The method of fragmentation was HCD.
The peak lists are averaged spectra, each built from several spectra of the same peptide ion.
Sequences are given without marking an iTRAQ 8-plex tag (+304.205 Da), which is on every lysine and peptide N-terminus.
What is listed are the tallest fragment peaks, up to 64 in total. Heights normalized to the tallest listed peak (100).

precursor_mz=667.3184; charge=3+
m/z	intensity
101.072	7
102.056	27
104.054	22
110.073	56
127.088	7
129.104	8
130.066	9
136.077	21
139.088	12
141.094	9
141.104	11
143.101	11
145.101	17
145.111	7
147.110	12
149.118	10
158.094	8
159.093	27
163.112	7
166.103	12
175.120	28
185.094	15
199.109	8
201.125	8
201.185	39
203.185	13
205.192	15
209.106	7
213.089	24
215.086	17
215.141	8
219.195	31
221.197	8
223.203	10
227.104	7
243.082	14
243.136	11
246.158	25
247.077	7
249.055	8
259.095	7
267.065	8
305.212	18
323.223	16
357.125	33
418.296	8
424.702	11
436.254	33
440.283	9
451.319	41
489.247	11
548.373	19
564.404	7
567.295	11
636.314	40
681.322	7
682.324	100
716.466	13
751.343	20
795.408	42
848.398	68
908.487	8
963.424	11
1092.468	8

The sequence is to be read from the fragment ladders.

Converting the precursor at m/z 667.3184 (3+) to neutral mass gives 1998.933 Da.

y series | from C-terminus | start H2O + H+ (19.018):
y1 175.120: +156.102 = R
y2 246.158: +71.038 = A
y4 489.247: +243.089 = a mass that would fit D + Q, or E + N, or G + W
y5 636.314: +147.067 = F
y6 751.343: +115.029 = D
y7 848.398: +97.055 = P
y8 963.424: +115.026 = D
y9 1092.468: +129.044 = E
From the final y ion to the whole peptide (MH+): 907.47 = unidentified residues

b series | from N-terminus | start H+ (1.007):
b1 436.254: +435.247 = M with the terminal +304.21
b2 567.295: +131.041 = M
b3 682.324: +115.029 = D
b4 795.408: +113.084 = L/I
b5 908.487: +113.079 = L/I

Combined: MMDLLEDPDF[243.089 Da]AR. These steps give only the mass of each gap. L stands for leucine or isoleucine, which have the same mass.

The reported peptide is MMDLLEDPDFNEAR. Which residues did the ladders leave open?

Gap 243.089 -> NE (243.086)
The whole peptide comes to 1998.933 Da, against 1998.933 measured.

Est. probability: 99%
Fragment ions: Imm-E 102.056; Imm-M 104.054; y1-NH3 158.094; y1 175.120; y2 246.158; cleaved tag 305.212; y7 2+ 424.702; b1 436.254; y4 489.247; b2 567.295; y5 636.314; b3 682.324; y6 751.343; b4 795.408; y7 848.398; b5 908.487; y8 963.424; y9 1092.468